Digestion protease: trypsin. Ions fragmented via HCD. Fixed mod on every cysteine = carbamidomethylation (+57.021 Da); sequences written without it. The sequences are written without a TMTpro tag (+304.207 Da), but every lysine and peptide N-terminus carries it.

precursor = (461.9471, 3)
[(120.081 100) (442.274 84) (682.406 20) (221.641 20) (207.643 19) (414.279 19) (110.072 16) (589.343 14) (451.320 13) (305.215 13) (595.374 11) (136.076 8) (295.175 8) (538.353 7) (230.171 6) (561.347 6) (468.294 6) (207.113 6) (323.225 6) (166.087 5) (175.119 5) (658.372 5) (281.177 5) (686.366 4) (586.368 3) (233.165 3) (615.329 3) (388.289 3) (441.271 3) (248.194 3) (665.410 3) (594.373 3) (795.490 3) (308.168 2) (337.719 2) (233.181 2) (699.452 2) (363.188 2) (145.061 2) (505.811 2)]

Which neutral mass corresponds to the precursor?
M = (m/z − 1.00728) × 3 = 1382.819 Da.

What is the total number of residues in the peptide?
Length: 7 residues.

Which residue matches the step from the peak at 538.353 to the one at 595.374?
Here the gap is 57.021, a match for glycine (G) with its residue mass of 57.021.

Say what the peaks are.
* 451.320 = y1 +K
* 538.353 = y2 +S
* 595.374 = y3 +G
* 682.406 = y4 +S
* 795.490 = y5 +L
* 442.274 = b1 +H
* 221.641 = b1²⁺
* 589.343 = b2 +F
* 295.175 = b2²⁺
* 414.279 = a1
* 561.347 = a2
* 145.061 = internal SG
* 110.072 = imm H
* 120.081 = imm F
* 305.215 = whole tag

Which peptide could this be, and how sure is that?
HFLSGSK 0.99

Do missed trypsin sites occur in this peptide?
It has none.